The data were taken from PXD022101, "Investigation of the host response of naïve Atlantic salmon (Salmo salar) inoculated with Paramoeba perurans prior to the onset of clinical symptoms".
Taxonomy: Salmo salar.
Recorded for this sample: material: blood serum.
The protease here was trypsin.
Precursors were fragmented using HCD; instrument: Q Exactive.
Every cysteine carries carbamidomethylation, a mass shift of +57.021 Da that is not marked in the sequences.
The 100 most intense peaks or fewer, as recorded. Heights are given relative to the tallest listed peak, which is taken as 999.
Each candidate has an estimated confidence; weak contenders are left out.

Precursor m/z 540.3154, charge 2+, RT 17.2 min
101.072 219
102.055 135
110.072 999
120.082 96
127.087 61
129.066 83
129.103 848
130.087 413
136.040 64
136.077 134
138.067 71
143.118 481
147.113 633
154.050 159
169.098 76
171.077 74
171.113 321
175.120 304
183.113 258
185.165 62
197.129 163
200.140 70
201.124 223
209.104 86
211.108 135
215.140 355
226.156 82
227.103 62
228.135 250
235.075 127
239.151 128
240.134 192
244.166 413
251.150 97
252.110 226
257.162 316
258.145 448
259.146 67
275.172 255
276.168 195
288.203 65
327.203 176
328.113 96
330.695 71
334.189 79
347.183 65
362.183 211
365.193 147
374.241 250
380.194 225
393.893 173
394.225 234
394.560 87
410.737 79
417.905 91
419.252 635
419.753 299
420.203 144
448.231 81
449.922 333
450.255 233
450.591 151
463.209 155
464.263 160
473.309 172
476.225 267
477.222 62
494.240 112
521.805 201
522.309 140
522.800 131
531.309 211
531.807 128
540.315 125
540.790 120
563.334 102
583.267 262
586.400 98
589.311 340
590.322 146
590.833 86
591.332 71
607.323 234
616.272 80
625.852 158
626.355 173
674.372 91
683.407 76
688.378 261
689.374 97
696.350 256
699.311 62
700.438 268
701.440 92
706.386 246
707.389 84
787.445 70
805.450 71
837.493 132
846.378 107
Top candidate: ELHNLVVQK, very high
Modified residues: none; Molecular formula: C48H82N14O14; Calculated monoisotopic mass: 1078.6135 Da; Mass error: +2.5 ppm; Share of listed intensity explained: 57%; From protein: Multiple inositol polyphosphate phosphatase 1 (LOC106577007, A0A1S3N460); Location: 99-107; Observed mass: 1078.616 Da; Order taken from the database: E1-L2
Matched peaks:
Imm-Q 101.072
a1 102.055
Imm-H 110.072
y1-H2O 129.103
y1-NH3 130.087
y1 147.113
internal-NL-CO 200.140
a2 215.140
internal-NL 228.135
internal-LH 251.150
internal-HN 252.110
y2-H2O 257.162
y2-NH3 258.145
y2-NH3 isotope 259.146
y2 275.172
internal-NLV 327.203
b3-H2O 362.183
internal-LHN 365.193
y3 374.241
b3 380.194
b7-H2O++ 394.225
y7-NH3++ 410.737
y7++ 419.252
y7++ isotope 419.753
internal-HNLV 464.263
y4 473.309
b4-H2O 476.225
b4 494.240
p-H2O++ 531.309
p-H2O++ isotope 531.807
p++ 540.315
y5 586.400
b5-H2O 589.311
b5 607.323
y6-NH3 683.407
b6-H2O 688.378
y6 700.438
y6 isotope 701.440
b6 706.386
b6 isotope 707.389
b7-H2O 787.445
b7 805.450
y7 837.493